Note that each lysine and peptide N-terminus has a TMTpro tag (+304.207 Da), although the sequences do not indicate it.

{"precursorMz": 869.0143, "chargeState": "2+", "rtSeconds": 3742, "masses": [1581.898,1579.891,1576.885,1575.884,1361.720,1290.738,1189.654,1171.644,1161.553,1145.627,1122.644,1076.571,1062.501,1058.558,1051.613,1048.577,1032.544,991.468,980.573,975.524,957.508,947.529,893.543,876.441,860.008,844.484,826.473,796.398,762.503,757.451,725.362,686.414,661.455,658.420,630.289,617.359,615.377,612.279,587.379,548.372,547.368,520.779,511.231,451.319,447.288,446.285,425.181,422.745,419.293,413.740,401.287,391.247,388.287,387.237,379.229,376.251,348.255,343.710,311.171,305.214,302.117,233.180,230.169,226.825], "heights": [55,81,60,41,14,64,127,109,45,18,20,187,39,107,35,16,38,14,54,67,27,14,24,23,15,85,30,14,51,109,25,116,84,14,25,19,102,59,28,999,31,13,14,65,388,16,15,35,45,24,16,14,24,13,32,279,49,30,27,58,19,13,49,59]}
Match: AAPAAASMTIPK (confidence 99%)
Modified residues: only the fixed ones
Calculated mass: 1736.0152 Da
Mass error: -0.6 ppm
Matched intensity: 77%
Bonds covered: 10 of 11
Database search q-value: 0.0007
From protein: Dihydrolipoamide acetyltransferase component of pyruvate dehydrogenase complex (pdhC, Q6MPR6)
Position in protein: 290-301
Observed mass: 1736.014 Da
Annotated peaks: y1 at 451.32; y2 at 548.37; y3 at 661.46; y4 at 762.50; y5 at 893.54; y6 at 980.57; y7 at 1051.61; y8 at 1122.64; y10 at 1290.74; b1 at 376.25; b2 at 447.29; b4 at 615.38; b5 at 686.41; b6 at 757.45; b7 at 844.48; b8 at 975.52; b9 at 1076.57; b10 at 1189.65; b7-H2O at 826.47; b8-H2O at 957.51; b9-H2O at 1058.56; b10-H2O at 1171.64; a1 at 348.26; a2 at 419.29; a4 at 587.38; a5 at 658.42; a8 at 947.53; a9 at 1048.58; precursor-H2O(2+) at 860.01; int. APAA at 311.17; cleaved tag at 305.21

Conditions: The sample was digested using trypsin. Data acquired on Orbitrap Fusion Lumos.